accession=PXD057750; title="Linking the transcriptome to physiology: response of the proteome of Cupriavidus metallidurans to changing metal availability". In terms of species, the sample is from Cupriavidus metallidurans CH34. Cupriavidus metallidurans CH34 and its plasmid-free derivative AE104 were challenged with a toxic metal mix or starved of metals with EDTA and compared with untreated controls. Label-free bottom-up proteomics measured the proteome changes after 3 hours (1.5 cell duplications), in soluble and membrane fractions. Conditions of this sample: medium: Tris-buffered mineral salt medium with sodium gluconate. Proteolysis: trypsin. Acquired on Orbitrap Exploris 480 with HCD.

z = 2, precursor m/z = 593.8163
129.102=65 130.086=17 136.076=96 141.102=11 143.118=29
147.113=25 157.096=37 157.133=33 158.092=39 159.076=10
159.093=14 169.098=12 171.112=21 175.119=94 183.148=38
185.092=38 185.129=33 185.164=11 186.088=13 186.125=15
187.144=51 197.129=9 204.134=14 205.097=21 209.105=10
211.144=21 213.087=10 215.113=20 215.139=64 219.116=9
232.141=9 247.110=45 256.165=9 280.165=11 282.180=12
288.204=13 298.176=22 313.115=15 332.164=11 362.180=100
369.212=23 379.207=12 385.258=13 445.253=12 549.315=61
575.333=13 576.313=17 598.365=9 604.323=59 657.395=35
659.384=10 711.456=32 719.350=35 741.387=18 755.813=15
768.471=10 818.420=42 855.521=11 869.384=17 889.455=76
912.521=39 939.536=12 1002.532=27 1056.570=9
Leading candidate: SPIAVDGLC(+57.02)VR (99%)
Modified residues: carbamidomethylation on C9 | Precursor mass error: +0.4 ppm | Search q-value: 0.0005 | Source protein: Aspartate-semialdehyde dehydrogenase (asd, Q1LKH8) | Observed mass: 1185.618 Da | Stretches of unproven order: S1-P2, G7-V10
Fragment matches: a2+ at 157.096; y1-NH3+ at 158.092; y1+ at 175.119; b2+ at 185.092; b3-H2O+ at 280.165; internal PIA at 282.180; b3+ at 298.176; b4+ at 369.212; y5+ at 604.323; y6+ at 719.350; y7+ at 818.420; y8+ at 889.455; y9+ at 1002.532